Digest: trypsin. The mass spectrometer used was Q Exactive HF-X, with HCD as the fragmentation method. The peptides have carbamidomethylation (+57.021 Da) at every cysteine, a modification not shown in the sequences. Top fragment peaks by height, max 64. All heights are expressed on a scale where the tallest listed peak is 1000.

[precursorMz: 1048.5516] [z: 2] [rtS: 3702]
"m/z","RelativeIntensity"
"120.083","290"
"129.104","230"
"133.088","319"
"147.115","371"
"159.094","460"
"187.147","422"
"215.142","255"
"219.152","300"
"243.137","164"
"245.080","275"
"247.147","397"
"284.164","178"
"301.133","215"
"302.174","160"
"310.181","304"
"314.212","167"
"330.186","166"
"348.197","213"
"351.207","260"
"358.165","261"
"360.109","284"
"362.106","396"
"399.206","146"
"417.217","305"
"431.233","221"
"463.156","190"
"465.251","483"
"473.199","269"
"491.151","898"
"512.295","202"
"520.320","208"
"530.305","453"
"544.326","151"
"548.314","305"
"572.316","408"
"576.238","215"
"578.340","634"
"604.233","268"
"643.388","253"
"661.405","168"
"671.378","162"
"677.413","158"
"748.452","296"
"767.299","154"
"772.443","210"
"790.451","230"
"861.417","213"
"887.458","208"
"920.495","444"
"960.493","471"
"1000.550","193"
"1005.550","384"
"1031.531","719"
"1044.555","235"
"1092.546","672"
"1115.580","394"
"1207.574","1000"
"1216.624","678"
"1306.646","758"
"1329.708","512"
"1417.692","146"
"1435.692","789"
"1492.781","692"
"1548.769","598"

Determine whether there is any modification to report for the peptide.
Modifications to report: none.

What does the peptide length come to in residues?
Length: 20 residues.

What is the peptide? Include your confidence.
VFTSLLEVDGDGDAVLNGFK
Est. probability: 0.90

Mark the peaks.
147.12 y1 +K | 351.21 y3 +GF | 465.25 y4 +N | 578.34 y5 +L | 677.41 y6 +V | 748.45 y7 +A | 920.50 y9 +GD | 1092.55 y11 +GD | 1207.57 y12 +D | 1306.65 y13 +V | 1435.69 y14 +E | 1548.77 y15 +L | 247.15 b2 +VF | 348.20 b3 +T | 548.31 b5 +SL | 661.41 b6 +L | 790.45 b7 +E | 129.10 y1-H2O | 330.19 b3-H2O | 417.22 b4-H2O | 530.31 b5-H2O | 643.39 b6-H2O | 219.15 a2 | 520.32 a5 | 284.16 int TSL-H2O | 302.17 int TSL | 314.21 int SLL | 120.08 imm F
Likely also present: MDDEIYLTDLTDVYVYK [z=2] - 310.18 y2 | 362.11 b3 | 491.15 b4 | 572.32 y4 | 604.23 b5 | 767.30 b6 | 887.46 y7 | 1000.55 y8 | 1115.58 y9 | 1216.62 y10 | 1329.71 y11 | 1492.78 y12